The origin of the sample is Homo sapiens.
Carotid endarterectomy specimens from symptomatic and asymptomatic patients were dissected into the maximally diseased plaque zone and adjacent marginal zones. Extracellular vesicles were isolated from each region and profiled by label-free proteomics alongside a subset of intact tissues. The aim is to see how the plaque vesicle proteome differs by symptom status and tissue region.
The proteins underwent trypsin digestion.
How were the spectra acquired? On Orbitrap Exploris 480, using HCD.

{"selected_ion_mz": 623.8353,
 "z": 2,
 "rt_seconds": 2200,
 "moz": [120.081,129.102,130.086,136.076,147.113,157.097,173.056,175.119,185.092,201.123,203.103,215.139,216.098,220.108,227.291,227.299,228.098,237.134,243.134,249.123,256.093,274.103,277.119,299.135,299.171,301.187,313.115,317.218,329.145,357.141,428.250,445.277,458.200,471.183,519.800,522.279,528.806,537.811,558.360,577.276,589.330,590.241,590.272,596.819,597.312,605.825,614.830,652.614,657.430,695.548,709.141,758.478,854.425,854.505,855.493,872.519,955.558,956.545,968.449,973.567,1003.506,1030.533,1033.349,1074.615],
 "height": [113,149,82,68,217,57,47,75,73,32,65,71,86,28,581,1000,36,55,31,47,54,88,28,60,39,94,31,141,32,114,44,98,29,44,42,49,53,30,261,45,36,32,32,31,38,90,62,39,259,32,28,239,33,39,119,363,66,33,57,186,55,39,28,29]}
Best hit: GDTTNTVLQGLK
P(correct): 0.99
Mods: none
Calculated mass: 1245.6565 Da
Mass error: -0.3 ppm
Matched intensity: 50%
Backbone bonds with an ion: 9 of 11
Protein's organism: Homo sapiens
Observed mass: 1245.656 Da
What each peak is: 147.113 (y1) | 317.218 (y3) | 445.277 (y4) | 558.360 (y5) | 657.430 (y6) | 758.478 (y7) | 872.519 (y8) | 973.567 (y9) | 1074.615 (y10) | 537.811 (y10²⁺) | 173.056 (b2) | 274.103 (b3) | 590.241 (b6) | 129.102 (y1-H2O) | 130.086 (y1-NH3) | 428.250 (y4-NH3) | 854.505 (y8-H2O) | 855.493 (y8-NH3) | 955.558 (y9-H2O) | 956.545 (y9-NH3) | 528.806 (y10-H2O²⁺) | 256.093 (b3-H2O) | 357.141 (b4-H2O) | 471.183 (b5-H2O) | 614.830 (precursor-H2O²⁺) | 185.092 (int(TT-H2O)) | 201.123 (int(TV)) | 203.103 (int(TT)) | 216.098 (int(TN)) | 299.171 (int(LQG))